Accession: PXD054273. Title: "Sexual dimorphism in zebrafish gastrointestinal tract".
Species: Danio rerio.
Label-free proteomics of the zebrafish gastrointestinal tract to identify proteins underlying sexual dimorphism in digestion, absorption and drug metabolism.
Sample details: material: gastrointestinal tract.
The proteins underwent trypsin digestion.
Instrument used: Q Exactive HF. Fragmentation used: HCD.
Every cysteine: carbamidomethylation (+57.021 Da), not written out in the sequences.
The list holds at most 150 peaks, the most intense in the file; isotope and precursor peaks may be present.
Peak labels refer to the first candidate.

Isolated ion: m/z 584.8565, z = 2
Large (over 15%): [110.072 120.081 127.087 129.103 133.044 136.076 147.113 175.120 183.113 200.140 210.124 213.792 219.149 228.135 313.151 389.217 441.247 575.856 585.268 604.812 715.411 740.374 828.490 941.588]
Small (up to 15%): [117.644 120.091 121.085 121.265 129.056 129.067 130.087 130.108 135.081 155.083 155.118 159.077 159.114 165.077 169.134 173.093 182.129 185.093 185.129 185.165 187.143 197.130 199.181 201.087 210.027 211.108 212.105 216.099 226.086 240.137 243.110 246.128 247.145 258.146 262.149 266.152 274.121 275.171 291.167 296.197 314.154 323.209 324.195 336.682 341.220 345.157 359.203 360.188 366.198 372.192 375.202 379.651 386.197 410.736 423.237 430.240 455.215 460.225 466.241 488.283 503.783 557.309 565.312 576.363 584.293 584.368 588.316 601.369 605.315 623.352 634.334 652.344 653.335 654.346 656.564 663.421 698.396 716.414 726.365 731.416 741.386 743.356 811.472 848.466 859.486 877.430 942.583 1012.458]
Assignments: y(1)-H2O+ = 129.103, y(1)-NH3+ = 130.087, y(1)-H2O+ isotope = 130.108, y(1)+ = 147.113, a(2)+ = 200.140, b(2)-H2O+ = 210.124, b(2)-NH3+ = 211.108, b(2)+ = 228.135, y(2)-NH3+ = 258.146, y(2)+ = 275.171, b(3)-H2O+ = 323.209, b(3)-NH3+ = 324.195, b(3)+ = 341.220, y(3)-NH3+ = 372.192, y(3)+ = 389.217, internal NLVN = 441.247, y(4)+ = 488.283, precursor-H2O++ = 575.856, precursor-H2O++ isotope = 576.363, y(5)+ = 601.369, b(6)-H2O+ = 663.421, y(6)-NH3+ = 698.396, y(6)+ = 715.411, y(6)+ isotope = 716.414, y(7)-NH3+ = 811.472, y(7)+ = 828.490, y(8)+ = 941.588, y(8)+ isotope = 942.583
Putative IDs:
1. QVILNLVNQK (99%)
Modified residues: none | Chemical formula: C52H93N15O15 | Calculated mass: 1167.6976 Da | Explained intensity: 33% | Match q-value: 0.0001 | Measured neutral mass: 1167.698 Da | Order not shown by the fragments: Q1-V2